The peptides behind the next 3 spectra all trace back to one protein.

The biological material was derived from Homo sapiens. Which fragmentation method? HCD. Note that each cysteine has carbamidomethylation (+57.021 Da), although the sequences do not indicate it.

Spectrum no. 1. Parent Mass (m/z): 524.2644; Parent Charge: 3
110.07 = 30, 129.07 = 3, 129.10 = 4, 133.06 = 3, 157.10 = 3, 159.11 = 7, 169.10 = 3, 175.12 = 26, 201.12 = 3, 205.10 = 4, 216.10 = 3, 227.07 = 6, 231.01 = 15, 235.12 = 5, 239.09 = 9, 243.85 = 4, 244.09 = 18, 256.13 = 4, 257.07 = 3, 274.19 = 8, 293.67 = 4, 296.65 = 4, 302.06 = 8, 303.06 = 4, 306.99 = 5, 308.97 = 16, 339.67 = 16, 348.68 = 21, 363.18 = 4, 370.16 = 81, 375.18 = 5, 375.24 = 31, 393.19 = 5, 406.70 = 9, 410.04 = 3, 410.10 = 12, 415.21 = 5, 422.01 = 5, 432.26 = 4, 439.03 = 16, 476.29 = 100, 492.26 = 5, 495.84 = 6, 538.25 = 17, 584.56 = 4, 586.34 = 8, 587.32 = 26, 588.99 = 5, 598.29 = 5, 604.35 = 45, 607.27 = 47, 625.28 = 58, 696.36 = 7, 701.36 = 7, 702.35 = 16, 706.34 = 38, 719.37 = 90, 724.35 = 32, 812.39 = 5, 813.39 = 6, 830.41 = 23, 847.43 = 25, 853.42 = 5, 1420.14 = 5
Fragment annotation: 110.07 = imm(H), 169.10 = internal PA, 175.12 = y1, 201.12 = internal TV, 205.10 = a2, 216.10 = internal QD-28, 235.12 = internal HP, 244.09 = internal QD, 256.13 = internal PAS, 274.19 = y2, 293.67 = y5-18^2+, 370.16 = b3, 375.24 = y3, 393.19 = internal HPAS, 415.21 = y7-18^2+, 476.29 = y4, 538.25 = b5, 586.34 = y5-18, 587.32 = y5-17, 598.29 = internal PASVQD, 604.35 = y5, 607.27 = b6-18, 625.28 = b6, 696.36 = a7, 701.36 = y6-18, 702.35 = y6-17, 706.34 = b7-18, 719.37 = y6, 724.35 = b7, 830.41 = y7-17, 847.43 = y7
Call: TMHPASVQDQTTVR [99%]

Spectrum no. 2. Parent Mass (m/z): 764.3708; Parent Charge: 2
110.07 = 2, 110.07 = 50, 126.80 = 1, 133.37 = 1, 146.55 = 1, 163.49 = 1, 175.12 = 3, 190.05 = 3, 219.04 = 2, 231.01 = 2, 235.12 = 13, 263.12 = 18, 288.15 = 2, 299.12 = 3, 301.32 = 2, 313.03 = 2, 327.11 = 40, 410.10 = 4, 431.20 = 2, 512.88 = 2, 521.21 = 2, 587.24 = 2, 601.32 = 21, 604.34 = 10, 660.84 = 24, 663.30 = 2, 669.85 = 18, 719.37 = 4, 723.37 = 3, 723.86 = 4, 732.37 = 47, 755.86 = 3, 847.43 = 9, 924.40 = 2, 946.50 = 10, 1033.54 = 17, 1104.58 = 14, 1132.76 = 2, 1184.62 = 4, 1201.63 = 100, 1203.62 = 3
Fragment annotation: 110.07 = imm(H), 175.12 = y1, 190.05 = b1, 235.12 = internal HP, 263.12 = b2-64, 299.12 = a2, 327.11 = b2, 431.20 = b4-64, 601.32 = y11^2+, 604.34 = y5, 660.84 = y12-18^2+, 663.30 = b6-18, 669.85 = y12^2+, 719.37 = y6, 732.37 = p-64^2+, 755.86 = p-17^2+, 847.43 = y7, 924.40 = b8, 946.50 = y8, 1033.54 = y9, 1104.58 = y10, 1184.62 = y11-17, 1201.63 = y11
Call: [Acetyl]-M[Oxidation]HPASVQDQTTVR [99%]

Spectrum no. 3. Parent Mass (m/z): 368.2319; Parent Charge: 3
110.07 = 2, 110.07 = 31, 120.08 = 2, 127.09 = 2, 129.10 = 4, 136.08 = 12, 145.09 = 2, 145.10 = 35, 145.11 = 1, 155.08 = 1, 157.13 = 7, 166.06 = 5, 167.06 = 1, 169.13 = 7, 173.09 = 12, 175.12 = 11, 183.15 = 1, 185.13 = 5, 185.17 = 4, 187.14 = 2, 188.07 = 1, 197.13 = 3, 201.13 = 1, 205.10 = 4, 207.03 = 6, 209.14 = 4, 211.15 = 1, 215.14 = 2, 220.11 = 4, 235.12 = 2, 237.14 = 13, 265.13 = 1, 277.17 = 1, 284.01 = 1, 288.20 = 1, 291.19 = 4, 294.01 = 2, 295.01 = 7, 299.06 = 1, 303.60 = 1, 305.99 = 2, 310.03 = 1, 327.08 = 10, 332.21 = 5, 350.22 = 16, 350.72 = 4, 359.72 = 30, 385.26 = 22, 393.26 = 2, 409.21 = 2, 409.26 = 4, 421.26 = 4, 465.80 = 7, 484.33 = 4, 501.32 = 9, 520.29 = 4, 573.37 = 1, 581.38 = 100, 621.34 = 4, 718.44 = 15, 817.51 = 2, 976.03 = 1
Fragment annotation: 110.07 = imm(H), 145.10 = a2, 155.08 = b2-18, 157.13 = internal AI-28, 169.13 = internal PV-28, 173.09 = b2, 175.12 = y1, 183.15 = internal PI-28, 185.13 = internal AI, 197.13 = internal PV, 209.14 = internal VH-28, 211.15 = internal PI, 235.12 = internal HP, 237.14 = internal VH, 288.20 = y2, 291.19 = y5^2+, 350.22 = internal IVH, 359.72 = y6^2+, 385.26 = y3, 409.26 = y7^2+, 421.26 = internal AIVH, 465.80 = y8^2+, 484.33 = y4, 501.32 = y9^2+, 581.38 = y5, 817.51 = y7
Call: TAIVHPVPIR [99%]

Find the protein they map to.
RalBP1-associated Eps domain-containing protein 1 (REPS1, Q96D71).

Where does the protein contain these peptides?
TMHPASVQDQTTVR (244-257), MHPASVQDQTTVR (245-257), TAIVHPVPIR (448-457).

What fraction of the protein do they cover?
The peptides cover 24 of the 796 residues, i.e. 3%.